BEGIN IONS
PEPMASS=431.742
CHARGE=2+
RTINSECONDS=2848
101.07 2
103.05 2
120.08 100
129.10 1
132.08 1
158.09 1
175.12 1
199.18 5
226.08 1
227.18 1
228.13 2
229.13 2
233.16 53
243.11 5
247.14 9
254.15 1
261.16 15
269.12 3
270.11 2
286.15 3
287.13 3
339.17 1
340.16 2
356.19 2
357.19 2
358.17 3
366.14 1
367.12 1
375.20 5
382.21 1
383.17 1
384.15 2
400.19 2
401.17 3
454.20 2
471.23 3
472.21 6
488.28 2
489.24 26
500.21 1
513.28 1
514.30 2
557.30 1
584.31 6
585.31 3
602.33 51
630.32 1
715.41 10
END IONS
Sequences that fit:
1) LFNIAER (prob. 0.90)
PTMs: none
Theoretical neutral mass: 861.4709 Da
Explained intensity: 69%
Backbone bonds with an ion: 4 of 6
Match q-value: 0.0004
Protein: HECT-type E3 ubiquitin transferase (HUWE1, X2JF73)
Position in protein: 164-170
Stretches of unproven order: L1-F2, A5-E6
Ion assignments: 120.08 = immonium F | 158.09 = y1-NH3 | 175.12 = y1 | 228.13 = internal NI | 233.16 = a2 | 261.16 = b2 | 286.15 = y2-H2O | 287.13 = y2-NH3 | 357.19 = b3-H2O | 375.20 = b3 | 488.28 = b4 | 584.31 = y5-H2O | 602.33 = y5

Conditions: Sample species: Drosophila melanogaster. Proteins were subjected to digestion with trypsin. Spectra were acquired by HCD fragmentation; the instrument was Q Exactive.